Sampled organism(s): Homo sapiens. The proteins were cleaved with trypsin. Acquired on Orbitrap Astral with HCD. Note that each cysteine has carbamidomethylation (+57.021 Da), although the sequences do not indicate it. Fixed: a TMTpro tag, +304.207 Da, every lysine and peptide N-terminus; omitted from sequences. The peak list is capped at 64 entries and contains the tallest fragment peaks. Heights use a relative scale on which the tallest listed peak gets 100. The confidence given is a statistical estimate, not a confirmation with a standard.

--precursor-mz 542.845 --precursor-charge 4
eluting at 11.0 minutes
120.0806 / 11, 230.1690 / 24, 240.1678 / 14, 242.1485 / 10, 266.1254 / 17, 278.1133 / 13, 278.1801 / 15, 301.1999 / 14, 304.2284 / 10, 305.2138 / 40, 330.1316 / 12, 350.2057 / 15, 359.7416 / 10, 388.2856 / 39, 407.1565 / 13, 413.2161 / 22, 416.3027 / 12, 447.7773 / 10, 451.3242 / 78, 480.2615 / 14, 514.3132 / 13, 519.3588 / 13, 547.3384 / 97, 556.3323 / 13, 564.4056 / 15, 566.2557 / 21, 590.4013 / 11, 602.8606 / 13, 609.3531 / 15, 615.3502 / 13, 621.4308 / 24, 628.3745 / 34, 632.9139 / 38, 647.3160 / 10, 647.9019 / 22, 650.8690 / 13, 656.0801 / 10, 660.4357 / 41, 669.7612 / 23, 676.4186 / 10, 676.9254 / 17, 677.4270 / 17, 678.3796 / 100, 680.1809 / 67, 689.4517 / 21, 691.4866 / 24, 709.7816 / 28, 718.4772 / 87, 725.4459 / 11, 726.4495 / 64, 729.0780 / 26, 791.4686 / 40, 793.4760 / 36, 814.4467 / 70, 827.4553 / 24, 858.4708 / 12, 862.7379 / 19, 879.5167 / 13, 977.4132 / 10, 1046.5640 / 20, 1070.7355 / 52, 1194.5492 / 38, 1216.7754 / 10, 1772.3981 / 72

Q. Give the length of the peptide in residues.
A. 11 residues in total.

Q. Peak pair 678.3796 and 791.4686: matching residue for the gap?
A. The gap equals 113.0890 and corresponds to leucine or isoleucine (L/I), which has a residue mass of 113.0841.

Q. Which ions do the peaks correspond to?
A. 451.3242 -> y1; 564.4056 -> y2; 621.4308 -> y3; 718.4772 -> y4; 359.7416 -> y4++; 632.9139 -> y6++; 689.4517 -> y7++; 547.3384 -> b2; 678.3796 -> b3; 791.4686 -> b4; 660.4357 -> int. LNK; 305.2138 -> cleaved tag

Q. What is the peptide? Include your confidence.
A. LEMILNKPGLK
How sure: 99%

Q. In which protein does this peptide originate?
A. Aldo-keto reductase family 1 member C1 (AKR1C1, Q04828), residues 173 to 183 (not unique: other genes encoding it, 3).